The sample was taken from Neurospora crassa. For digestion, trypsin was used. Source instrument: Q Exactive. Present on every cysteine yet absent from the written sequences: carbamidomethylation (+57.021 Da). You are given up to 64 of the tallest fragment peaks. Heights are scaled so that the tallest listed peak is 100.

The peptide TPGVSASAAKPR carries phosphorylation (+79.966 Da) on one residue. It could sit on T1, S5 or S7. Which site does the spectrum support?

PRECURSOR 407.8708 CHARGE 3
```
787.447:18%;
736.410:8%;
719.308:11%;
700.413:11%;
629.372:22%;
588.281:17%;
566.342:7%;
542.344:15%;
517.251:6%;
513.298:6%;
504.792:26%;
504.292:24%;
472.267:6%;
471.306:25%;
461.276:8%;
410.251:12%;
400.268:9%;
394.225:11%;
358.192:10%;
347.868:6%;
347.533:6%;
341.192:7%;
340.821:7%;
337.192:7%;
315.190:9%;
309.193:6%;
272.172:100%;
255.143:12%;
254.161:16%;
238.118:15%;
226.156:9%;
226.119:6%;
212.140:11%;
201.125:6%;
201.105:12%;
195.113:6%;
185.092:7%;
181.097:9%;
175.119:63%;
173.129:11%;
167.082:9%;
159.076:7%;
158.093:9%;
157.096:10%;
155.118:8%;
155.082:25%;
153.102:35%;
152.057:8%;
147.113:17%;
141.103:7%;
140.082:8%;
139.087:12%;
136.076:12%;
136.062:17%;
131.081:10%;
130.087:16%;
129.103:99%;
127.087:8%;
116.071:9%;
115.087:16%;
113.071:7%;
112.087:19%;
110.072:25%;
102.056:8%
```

site: T1 | peptide: T(+79.97)PGVSASAAKPR. y8++ at 394.225, y10++ at 472.267 and y8 at 787.447 can be explained by T1 but not by S5. On the basis of y8++ at 394.225, y6 at 629.372 and y8 at 787.447, the site that fits is T1, not S7.

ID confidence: 0.99
Annotated peaks: Imm-R-NH3 at 112.087, y1-NH3 at 158.093, y1 at 175.119, b2-H3PO4 at 181.097, b3-H3PO4 at 238.118, y2-H2O at 254.161, y2-NH3 at 255.143, y2 at 272.172, y6++ at 315.190, b4-H3PO4 at 337.192, y11+++ at 347.533, y11+++ iso1 at 347.868, y8++ at 394.225, y3 at 400.268, y4 at 471.306, y10++ at 472.267, y5 at 542.344, y6 at 629.372, y7 at 700.413, y8 at 787.447